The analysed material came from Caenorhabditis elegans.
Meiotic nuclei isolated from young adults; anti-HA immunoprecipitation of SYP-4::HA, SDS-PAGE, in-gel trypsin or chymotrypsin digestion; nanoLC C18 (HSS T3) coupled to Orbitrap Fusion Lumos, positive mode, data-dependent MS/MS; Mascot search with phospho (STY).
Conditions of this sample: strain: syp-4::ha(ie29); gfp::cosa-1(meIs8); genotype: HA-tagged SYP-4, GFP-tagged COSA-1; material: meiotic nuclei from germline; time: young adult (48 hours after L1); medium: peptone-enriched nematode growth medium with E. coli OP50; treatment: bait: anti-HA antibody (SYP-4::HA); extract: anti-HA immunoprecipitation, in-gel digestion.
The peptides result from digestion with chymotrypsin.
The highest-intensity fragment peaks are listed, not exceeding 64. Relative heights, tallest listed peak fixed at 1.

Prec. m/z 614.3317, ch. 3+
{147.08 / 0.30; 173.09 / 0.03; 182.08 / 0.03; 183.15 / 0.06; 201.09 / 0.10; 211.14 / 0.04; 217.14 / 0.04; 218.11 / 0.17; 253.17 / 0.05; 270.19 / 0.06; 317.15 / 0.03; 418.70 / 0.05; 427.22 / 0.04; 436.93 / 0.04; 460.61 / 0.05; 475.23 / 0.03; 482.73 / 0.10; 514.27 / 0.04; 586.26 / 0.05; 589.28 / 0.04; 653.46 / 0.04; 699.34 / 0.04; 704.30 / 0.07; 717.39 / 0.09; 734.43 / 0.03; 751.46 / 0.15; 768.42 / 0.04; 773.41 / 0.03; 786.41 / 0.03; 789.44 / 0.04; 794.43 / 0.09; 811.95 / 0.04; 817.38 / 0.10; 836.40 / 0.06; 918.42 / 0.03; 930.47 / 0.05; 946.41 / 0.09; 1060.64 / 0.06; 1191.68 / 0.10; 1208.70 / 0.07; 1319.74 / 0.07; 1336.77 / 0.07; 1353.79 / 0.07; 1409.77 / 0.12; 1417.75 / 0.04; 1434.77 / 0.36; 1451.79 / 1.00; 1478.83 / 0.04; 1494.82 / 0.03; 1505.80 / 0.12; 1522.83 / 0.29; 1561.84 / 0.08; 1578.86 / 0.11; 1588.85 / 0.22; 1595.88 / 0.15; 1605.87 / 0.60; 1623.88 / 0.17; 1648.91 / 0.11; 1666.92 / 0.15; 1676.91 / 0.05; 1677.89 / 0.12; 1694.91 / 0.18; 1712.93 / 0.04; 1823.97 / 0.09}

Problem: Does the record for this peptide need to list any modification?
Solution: The answer is no.

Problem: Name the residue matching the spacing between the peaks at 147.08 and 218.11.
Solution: Spacing 71.03 -> alanine (A), residue mass 71.04.

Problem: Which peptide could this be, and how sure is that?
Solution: LRLRPDRVAMQDATAQ
Estimated confidence: firm, 99%

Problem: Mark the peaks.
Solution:
m/z 1451.79: b12
m/z 1605.87: b14-H2O
m/z 1434.77: b12-NH3
m/z 147.08: y1
m/z 1522.83: b13
m/z 1694.91: b15
m/z 1623.88: b14
m/z 218.11: y2
m/z 1666.92: a15
m/z 751.46: b6
m/z 1595.88: a14
m/z 1677.89: b15-NH3
m/z 1505.80: b13-NH3
m/z 201.09: y2-NH3
m/z 1191.68: b10-NH3
m/z 717.39: b12-H2O++
m/z 1319.74: b11-NH3
m/z 1336.77: b11
m/z 1208.70: b10
m/z 1060.64: b9-NH3
m/z 270.19: b2
m/z 1676.91: b15-H2O
m/z 253.17: b2-NH3
m/z 173.09: internal-AT
m/z 734.43: b6-NH3
m/z 1494.82: a13